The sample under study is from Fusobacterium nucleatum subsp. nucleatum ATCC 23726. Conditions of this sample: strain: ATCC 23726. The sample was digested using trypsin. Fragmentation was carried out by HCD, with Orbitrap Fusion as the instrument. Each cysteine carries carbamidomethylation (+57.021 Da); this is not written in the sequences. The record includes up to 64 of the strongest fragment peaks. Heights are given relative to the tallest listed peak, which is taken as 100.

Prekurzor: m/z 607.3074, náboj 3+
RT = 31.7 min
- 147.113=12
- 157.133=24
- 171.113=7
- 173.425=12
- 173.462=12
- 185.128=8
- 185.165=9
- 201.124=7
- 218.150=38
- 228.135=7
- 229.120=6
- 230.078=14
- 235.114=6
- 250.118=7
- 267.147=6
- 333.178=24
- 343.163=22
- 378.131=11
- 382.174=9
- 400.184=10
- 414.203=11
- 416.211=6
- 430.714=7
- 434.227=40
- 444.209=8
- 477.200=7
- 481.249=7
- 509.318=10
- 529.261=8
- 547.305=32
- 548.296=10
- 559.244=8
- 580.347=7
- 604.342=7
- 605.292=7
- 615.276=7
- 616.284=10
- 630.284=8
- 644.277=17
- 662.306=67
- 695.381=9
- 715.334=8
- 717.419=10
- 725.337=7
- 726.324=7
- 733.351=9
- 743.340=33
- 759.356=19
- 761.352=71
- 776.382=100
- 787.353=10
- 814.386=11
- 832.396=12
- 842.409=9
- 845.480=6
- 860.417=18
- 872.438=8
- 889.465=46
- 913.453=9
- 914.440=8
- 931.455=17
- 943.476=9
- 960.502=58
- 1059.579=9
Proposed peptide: (ac)-NKDFDVVAINDLTDAK (confidence 0.85); else other (confidence 0.15)
Modifications: acetylation on the N-terminus | Calculated monoisotopic mass: 1818.9000 Da | Precursor mass error: +0.2 ppm | Cleavages seen: 10 of 15 | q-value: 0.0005 | Protein's organism: Fusobacterium nucleatum | Neutral mass: 1818.900 Da
Marked peaks: 776.38 y7; 761.35 b6; 960.50 y9; 889.47 y8; 434.23 y4; 218.15 y2; 743.34 b6-H2O; 547.31 y5; 333.18 y3; 157.13 internal AI-CO; 343.16 internal IND; 759.36 y7-NH3; 860.42 b7; 644.28 b5-H2O; 931.46 b8; 230.08 internal ND; 147.11 y1; 378.13 internal DFD; 400.18 b3; 1059.58 y10; 943.48 y9-NH3; 842.41 b7-H2O; 382.17 b3-H2O; 733.35 a6; 913.45 b8-H2O; 914.44 b8-NH3; 872.44 y8-NH3; 444.21 internal NDLT; 185.13 internal AI; 171.11 internal VA; 430.71 b7²⁺; 228.14 internal IN; 477.20 internal DFDV; 201.12 y2-NH3; 229.12 internal DL; 267.15 b2-H2O; 416.21 y4-H2O